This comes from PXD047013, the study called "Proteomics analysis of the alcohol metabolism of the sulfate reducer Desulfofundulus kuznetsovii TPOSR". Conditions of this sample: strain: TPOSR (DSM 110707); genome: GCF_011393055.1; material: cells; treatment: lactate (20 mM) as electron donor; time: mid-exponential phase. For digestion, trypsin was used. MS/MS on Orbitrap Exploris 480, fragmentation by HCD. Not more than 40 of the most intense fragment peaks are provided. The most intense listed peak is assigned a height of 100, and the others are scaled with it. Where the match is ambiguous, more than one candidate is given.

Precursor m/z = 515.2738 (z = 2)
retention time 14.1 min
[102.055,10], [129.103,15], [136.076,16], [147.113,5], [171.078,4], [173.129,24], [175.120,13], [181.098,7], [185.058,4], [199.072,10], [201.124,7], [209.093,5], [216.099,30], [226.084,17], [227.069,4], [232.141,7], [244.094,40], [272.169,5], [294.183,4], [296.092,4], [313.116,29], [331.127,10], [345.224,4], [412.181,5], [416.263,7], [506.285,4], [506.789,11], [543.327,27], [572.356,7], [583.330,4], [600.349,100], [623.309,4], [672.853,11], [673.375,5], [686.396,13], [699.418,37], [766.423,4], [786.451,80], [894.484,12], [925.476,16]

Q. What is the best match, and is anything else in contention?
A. NESVGPTIGR - 0.99

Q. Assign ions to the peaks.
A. y1 175.120; y2 232.141; y3 345.224; y5 543.327; y5^2+ 272.169; y6 600.349; y7 699.418; y8 786.451; b2 244.094; b3 331.127; b2-H2O 226.084; b2-NH3 227.069; b3-H2O 313.116; b4-H2O 412.181; a2 216.099; E immonium 102.055

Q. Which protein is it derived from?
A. Protein-export membrane protein SecF (secF, A0A6N7IVS5, Desulfofundulus thermobenzoicus), residues 108 to 117 (other genes whose proteins hold it: 1).

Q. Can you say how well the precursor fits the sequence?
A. The theoretical m/z is 515.2698, which gives an error of +7.7 ppm.

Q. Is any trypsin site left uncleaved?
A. Zero.